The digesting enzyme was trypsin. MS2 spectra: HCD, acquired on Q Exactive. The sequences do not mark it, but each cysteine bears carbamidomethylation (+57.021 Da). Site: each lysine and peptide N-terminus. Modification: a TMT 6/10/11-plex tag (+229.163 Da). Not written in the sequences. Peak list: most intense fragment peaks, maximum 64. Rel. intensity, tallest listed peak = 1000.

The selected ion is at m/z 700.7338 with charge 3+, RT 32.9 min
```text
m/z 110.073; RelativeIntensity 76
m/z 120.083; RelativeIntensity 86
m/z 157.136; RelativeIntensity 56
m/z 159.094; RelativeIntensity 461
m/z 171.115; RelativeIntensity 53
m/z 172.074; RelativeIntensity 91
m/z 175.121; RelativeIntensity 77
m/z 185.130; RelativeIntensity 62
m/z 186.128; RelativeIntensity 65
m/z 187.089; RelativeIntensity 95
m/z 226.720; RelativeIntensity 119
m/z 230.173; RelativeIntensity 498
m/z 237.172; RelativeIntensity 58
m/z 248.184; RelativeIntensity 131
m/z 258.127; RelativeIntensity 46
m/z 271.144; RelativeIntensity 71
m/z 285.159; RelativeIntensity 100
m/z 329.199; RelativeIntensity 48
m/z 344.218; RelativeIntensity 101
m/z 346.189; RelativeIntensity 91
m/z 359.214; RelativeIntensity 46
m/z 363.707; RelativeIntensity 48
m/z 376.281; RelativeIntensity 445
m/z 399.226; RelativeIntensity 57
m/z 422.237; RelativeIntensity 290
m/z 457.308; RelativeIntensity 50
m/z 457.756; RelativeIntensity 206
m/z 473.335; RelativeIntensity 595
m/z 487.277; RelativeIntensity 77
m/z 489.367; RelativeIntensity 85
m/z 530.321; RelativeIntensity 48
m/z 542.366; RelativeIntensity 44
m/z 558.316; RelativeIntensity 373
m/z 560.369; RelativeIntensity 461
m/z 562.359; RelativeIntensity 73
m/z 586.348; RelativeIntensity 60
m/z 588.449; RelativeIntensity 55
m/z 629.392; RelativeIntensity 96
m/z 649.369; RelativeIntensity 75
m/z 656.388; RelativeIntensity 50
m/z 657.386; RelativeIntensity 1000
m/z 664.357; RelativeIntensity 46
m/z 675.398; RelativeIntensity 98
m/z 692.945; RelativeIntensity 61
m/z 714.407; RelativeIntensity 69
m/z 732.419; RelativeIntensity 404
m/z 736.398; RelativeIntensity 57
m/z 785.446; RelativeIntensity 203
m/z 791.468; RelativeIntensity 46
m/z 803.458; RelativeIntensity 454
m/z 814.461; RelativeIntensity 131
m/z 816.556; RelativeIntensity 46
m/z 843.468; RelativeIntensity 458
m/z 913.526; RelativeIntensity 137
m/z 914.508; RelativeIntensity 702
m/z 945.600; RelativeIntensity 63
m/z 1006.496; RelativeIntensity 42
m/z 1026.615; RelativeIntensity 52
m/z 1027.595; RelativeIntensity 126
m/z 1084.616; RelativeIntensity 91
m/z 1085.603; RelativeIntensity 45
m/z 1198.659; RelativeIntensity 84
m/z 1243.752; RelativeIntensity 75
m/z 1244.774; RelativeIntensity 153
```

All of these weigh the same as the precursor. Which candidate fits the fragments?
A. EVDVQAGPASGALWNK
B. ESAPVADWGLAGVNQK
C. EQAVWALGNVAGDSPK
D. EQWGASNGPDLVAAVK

Pick C, EQAVWALGNVAGDSPK. Count of matched b and y ions: 2 for A, 2 for B, 15 for C and 4 for D.

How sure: 0.99
Assigned peaks:
* 376.281 = y(1)
* 473.335 = y(2)
* 237.172 = y(2) 2+
* 560.369 = y(3)
* 675.398 = y(4)
* 732.419 = y(5)
* 803.458 = y(6)
* 487.277 = b(2)
* 558.316 = b(3)
* 657.386 = b(4)
* 843.468 = b(5)
* 914.508 = b(6)
* 1027.595 = b(7)
* 1084.616 = b(8)
* 1198.659 = b(9)
* 329.199 = y(4)-H2O 2+
* 714.407 = y(5)-H2O
* 785.446 = y(6)-H2O
* 530.321 = a(3)
* 629.392 = a(4)
* 157.136 = internal-AL-CO
* 171.115 = internal-AV
* 172.074 = internal-GN
* 185.130 = internal-AL
* 258.127 = internal-WA
* 271.144 = internal-GNV
* 285.159 = internal-LGN
* 159.094 = imm(W)
* 230.173 = whole tag
* 1085.603 = b(8) iso1